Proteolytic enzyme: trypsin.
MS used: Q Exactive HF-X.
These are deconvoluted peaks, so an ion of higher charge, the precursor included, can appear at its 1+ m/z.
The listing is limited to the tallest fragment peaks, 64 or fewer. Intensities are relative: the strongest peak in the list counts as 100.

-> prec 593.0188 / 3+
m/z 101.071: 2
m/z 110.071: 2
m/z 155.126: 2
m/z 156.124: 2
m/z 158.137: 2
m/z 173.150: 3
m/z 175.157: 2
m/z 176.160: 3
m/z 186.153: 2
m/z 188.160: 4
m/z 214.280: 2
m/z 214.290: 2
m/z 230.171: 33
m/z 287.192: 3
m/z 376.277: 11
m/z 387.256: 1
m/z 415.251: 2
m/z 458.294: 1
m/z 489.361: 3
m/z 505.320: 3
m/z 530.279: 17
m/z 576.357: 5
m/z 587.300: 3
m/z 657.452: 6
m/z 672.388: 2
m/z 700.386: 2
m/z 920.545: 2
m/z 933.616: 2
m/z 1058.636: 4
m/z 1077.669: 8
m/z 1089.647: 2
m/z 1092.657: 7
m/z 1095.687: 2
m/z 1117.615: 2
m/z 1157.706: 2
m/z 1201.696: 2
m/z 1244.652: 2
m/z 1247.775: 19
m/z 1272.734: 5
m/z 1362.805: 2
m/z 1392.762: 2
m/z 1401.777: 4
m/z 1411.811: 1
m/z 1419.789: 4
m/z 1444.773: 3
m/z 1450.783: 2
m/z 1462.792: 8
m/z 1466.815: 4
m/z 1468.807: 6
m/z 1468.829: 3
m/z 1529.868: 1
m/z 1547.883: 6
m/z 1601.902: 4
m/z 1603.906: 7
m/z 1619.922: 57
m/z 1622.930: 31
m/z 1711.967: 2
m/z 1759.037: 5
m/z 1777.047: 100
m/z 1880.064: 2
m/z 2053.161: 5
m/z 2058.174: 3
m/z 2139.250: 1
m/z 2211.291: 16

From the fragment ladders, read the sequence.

Neutral mass 1776.035 Da (precursor m/z 593.0188, 3+).

Reading from the C-terminal end, the y series starts at water plus a proton (19.018):
y1 376.277: +357.259 = K(+229.16)
y2 505.320: +129.043 = E
y3 576.357: +71.037 = A
y4 933.616: +357.259 = K(+229.16)
y6 1077.669: +144.053 = a gap that could be G + S
y8 1247.775: +170.106 = a gap that could be A + V, or G + L/I
y9 1362.805: +115.030 = D
How far from the last y ion to MH+? 414.24 = a gap that could be A + N, or G + Q, after taking off the terminal +229.16

b ions: N-terminus first, starting mass one proton (1.007):
b1 287.192: +286.185 = G with the terminal +229.16
b2 415.251: +128.059 = Q
b3 530.279: +115.028 = D
b4 587.300: +57.021 = G
b5 700.386: +113.086 = L/I
b? 1201.696: +501.310 = a gap that this step does not resolve
b? 1272.734: +71.038 = A
b? 1401.777: +129.043 = E
From: last b ion; to: whole peptide (MH+ - H2O); difference: 357.25 = K(+229.16)

These steps get as far as [TMT6plex]-GQDGL<144.053>K[TMT6plex]AEK[TMT6plex], leaving the gaps open. Read L as L or I.

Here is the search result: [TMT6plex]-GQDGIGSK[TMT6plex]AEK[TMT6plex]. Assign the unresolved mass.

144.053 = GS (calculated 144.053)
Peptide mass: 1776.035 Da (calculated).

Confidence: very high, 99%
Identified fragments:
y1: 376.277
y2: 505.320
y3: 576.357
y4: 933.616
y6: 1077.669
y8: 1247.775
y9: 1362.805
b1: 287.192
b2: 415.251
b3: 530.279
b4: 587.300
b5: 700.386
b8: 1201.696
b9: 1272.734
b10: 1401.777
a2: 387.256
a5: 672.388
parent: 1777.047
Q immonium: 101.071
intact tag: 230.171